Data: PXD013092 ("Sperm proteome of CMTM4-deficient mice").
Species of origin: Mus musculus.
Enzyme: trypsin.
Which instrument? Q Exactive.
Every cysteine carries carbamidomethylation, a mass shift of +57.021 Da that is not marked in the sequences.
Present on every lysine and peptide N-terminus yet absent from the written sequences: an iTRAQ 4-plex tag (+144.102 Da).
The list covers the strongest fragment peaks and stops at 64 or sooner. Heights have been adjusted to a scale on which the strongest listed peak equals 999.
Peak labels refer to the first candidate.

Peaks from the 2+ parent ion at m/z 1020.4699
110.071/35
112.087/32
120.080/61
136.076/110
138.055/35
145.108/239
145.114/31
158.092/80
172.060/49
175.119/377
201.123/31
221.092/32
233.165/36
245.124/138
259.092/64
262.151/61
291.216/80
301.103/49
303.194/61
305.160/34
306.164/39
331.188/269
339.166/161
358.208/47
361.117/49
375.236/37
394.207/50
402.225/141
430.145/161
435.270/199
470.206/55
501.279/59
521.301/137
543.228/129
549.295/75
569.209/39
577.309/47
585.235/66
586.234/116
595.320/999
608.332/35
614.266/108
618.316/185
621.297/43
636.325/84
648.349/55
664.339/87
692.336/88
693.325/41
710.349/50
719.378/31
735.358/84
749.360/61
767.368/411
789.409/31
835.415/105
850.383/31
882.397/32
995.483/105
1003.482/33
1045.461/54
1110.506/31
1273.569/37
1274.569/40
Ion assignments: 175.119 y1+ +R; 262.151 y2+ +S; 375.236 y3+ +I; 595.320 y5+ +GY; 710.349 y6+ +N[Deamidated]; 882.397 y8+ +DG; 995.483 y9+ +L; 1110.506 y10+ +D; 331.188 b1+ +W; 402.225 b2+ +A; 549.295 b3+ +F; 636.325 b4+ +S; 767.368 b5+ +M; 1045.461 b7+ +YD; 1273.569 b9+ +LD; 158.092 y1-NH3+; 245.124 y2-NH3+; 358.208 y3-NH3+; 577.309 y5-H2O+; 692.336 y6-H2O+; 693.325 y6-NH3+; 618.316 b4-H2O+; 749.360 b5-H2O+; 303.194 a1+; 521.301 a3+; 608.332 a4+; 201.123 IS internal; 221.092 GY internal; 112.087 Imm-R-NH3; 120.080 Imm-F; 136.076 Imm-Y; 145.108 whole tag; 1274.569 b9+ isotope
Plausible peptides:
1. WAFSMYDLDGN[Deamidated]GYISR, 0.99
Modifications: deamidation on N11
Calculated monoisotopic mass: 2038.9217 Da
Bond coverage: 14 of 15
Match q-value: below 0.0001
Measured neutral mass: 2038.925 Da
Order not fixed by the main ion series: G12-Y13